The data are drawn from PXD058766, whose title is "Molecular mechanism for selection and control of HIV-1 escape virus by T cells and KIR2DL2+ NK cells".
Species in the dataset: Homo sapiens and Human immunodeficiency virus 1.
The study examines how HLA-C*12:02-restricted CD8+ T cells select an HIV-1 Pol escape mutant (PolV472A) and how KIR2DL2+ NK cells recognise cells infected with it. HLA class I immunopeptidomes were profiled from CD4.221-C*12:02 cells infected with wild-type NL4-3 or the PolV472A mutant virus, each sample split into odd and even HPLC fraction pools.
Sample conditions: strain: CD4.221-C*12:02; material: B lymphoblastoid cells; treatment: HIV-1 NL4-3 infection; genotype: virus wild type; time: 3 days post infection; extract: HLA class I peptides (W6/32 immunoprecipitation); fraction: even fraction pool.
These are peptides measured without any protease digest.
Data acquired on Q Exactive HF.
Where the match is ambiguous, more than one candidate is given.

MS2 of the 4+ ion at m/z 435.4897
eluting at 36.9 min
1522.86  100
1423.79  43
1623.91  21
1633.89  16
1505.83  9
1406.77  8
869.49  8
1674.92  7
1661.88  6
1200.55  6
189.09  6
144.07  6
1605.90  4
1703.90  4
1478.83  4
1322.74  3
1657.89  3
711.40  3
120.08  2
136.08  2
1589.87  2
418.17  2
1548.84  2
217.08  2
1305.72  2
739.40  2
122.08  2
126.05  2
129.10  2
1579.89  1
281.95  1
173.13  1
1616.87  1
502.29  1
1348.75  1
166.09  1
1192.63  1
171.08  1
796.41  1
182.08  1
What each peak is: imm(F) 120.08, a2 189.09, b2 217.08, y6 796.41, y9-NH3 1192.63, y10-NH3 1305.72, y10 1322.74, y11-NH3 1406.77, y11 1423.79, y12-NH3 1505.83, y12 1522.86, y13-H2O 1605.90, y13 1623.91
Proposed peptides:
- DTVTIRTRKFMTNR [0.90]
PTMs: none
Elemental formula: C73H127N25O22S
Intensity explained: 69%
Protein match: Small ribosomal subunit protein eS24 (RPS24, P62847)